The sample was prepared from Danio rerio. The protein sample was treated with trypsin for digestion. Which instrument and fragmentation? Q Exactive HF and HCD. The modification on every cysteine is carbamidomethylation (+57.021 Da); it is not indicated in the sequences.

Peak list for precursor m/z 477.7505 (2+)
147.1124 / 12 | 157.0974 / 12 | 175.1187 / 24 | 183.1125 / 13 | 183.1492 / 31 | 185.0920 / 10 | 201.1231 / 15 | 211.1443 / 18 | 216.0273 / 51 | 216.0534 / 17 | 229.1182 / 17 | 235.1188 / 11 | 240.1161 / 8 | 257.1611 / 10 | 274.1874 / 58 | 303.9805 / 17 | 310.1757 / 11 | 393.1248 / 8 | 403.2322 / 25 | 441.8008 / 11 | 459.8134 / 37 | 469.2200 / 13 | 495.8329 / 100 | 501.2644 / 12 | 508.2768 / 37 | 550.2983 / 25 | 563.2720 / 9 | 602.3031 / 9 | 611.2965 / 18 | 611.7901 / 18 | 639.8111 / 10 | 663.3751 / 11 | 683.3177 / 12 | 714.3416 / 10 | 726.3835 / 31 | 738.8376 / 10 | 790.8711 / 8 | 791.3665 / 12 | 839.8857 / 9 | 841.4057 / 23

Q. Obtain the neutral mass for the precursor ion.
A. Neutral mass: 953.486 Da; formula: (m/z − 1.00728) × 2.

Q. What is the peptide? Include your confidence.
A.
1. LDFAPTYK, 99%

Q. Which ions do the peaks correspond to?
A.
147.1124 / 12 [y1] | 157.0974 / 12 [none] | 175.1187 / 24 [none] | 183.1125 / 13 [none] | 183.1492 / 31 [none] | 185.0920 / 10 [none] | 201.1231 / 15 [a2] | 211.1443 / 18 [none] | 216.0273 / 51 [none] | 216.0534 / 17 [none] | 229.1182 / 17 [b2] | 235.1188 / 11 [none] | 240.1161 / 8 [none] | 257.1611 / 10 [none] | 274.1874 / 58 [none] | 303.9805 / 17 [none] | 310.1757 / 11 [y2] | 393.1248 / 8 [none] | 403.2322 / 25 [none] | 441.8008 / 11 [none] | 459.8134 / 37 [none] | 469.2200 / 13 [none] | 495.8329 / 100 [none] | 501.2644 / 12 [none] | 508.2768 / 37 [y4] | 550.2983 / 25 [none] | 563.2720 / 9 [none] | 602.3031 / 9 [none] | 611.2965 / 18 [none] | 611.7901 / 18 [none] | 639.8111 / 10 [none] | 663.3751 / 11 [none] | 683.3177 / 12 [none] | 714.3416 / 10 [none] | 726.3835 / 31 [y6] | 738.8376 / 10 [none] | 790.8711 / 8 [none] | 791.3665 / 12 [none] | 839.8857 / 9 [none] | 841.4057 / 23 [y7]

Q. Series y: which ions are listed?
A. y1, y2, y4, y6 and y7.

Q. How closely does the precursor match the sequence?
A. The calculated value is m/z 477.7502, and the resulting error is +0.6 ppm.

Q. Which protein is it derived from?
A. Synaptojanin-1 (synj1, A0A8M2B1N6), residues 783 to 790.